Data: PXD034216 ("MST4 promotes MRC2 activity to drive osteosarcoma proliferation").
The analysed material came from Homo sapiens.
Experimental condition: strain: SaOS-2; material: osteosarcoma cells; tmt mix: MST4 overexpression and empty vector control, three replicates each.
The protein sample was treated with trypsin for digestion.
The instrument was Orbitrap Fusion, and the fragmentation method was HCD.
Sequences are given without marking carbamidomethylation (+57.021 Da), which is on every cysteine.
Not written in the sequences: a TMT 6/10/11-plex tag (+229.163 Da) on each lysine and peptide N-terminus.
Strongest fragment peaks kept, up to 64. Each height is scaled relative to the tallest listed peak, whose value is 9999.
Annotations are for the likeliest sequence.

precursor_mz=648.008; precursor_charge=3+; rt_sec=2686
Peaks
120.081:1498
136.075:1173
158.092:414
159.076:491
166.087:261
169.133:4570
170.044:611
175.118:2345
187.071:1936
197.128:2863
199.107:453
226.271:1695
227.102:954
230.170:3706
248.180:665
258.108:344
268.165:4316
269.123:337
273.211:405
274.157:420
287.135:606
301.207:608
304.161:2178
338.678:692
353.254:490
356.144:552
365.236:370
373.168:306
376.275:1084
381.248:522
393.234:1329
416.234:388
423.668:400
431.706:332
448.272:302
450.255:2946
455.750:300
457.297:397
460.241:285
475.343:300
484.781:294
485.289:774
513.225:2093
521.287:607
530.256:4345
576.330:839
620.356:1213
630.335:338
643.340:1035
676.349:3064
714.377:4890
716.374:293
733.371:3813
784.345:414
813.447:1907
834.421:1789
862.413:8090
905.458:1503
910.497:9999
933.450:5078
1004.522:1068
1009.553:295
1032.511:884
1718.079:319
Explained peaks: y1 = 175.12; y2 = 304.16; y4 = 530.26; y5 = 643.34; y6 = 714.38; y7 = 813.45; y8 = 910.50; y8 2+ = 455.75; b1 = 393.23; b2 = 450.26; b4 = 676.35; b5 = 733.37; b6 = 862.41; b7 = 933.45; b8 = 1032.51; y1-NH3 = 158.09; y2-NH3 = 287.14; y4-NH3 = 513.23; a1 = 365.24; a6 = 834.42; a7 = 905.46; a8 = 1004.52; int(EG-CO) = 159.08; int(VP-CO) = 169.13; int(EG) = 187.07; int(VP) = 197.13; int(PE-CO) = 199.11; int(PE) = 227.10; int(GEA) = 258.11; int(AVP) = 268.17; int(PEE) = 356.14; int(PVAI) = 381.25; immonium Y = 136.08; tag ion = 230.17
First choice: YGPEGEAVPVAIPEER (confidence 99%)
Calculated monoisotopic mass: 1941.0046 Da; Explained intensity: 83%; Bonds covered: 13 of 15; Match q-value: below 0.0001; Protein match: DNA polymerase subunit gamma-1 (POLG, P54098); Protein positions: 178-193; Stretches of unproven order: P3-E4, P13-E14